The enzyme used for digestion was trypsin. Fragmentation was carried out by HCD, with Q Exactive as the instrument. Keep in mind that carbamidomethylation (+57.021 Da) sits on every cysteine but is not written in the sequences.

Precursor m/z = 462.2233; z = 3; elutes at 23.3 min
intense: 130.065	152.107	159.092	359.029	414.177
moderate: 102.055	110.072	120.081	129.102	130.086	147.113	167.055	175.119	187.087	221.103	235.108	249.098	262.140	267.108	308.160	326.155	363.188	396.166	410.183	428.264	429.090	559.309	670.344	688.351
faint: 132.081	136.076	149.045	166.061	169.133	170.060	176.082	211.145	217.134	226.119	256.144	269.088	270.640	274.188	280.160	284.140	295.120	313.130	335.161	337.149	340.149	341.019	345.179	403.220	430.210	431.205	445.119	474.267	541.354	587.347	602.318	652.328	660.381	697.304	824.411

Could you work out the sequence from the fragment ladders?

The precursor m/z of 462.2233 at charge 3+ translates to a neutral mass of 1383.648 Da.

With water plus a proton (19.018) as the starting point, the y ladder from the C-terminus reads:
y1 147.113: +128.095 = K
y2 262.140: +115.027 = D
y3 363.188: +101.048 = T
y ion 559.309: +196.121 = a mass that would fit P + V
y ion 688.351: +129.042 = E
From: last y ion; to: whole peptide (MH+); difference: 696.30 = a stretch that the mass alone does not identify

b ions, from the N-terminus, starting at a proton (1.007):
b2 267.108: +266.101 = a mass that would fit E + H
b3 414.177: +147.069 = F
b5 697.304: +283.127 = a mass that would fit P + W

Together the steps give {266.101}F{283.127}E{196.121}TDK, with each open stretch written as its mass.

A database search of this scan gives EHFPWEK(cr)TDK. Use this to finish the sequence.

EH accounts for the 266.101 gap (calc. 266.102).
PW accounts for the 283.127 gap (calc. 283.132).
K(cr) accounts for the 196.121 gap (calc. 196.121).
Total: 1383.646 Da calculated, 1383.648 Da from the precursor.

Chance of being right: 99%
Fragment matches:
- a1, 102.06
- Imm-H, 110.07
- Imm-F, 120.08
- y1-H2O, 129.10
- y1-NH3, 130.09
- y1, 147.11
- Imm-W, 159.09
- b2-H2O, 249.10
- internal PW-CO, 256.14
- y2, 262.14
- b2, 267.11
- y4++, 280.16
- internal PW, 284.14
- y3-H2O, 345.18
- y3, 363.19
- b3-H2O, 396.17
- b3, 414.18
- internal FPW, 431.21
- y4, 559.31
- y5-H2O, 670.34
- y5, 688.35
- b5, 697.30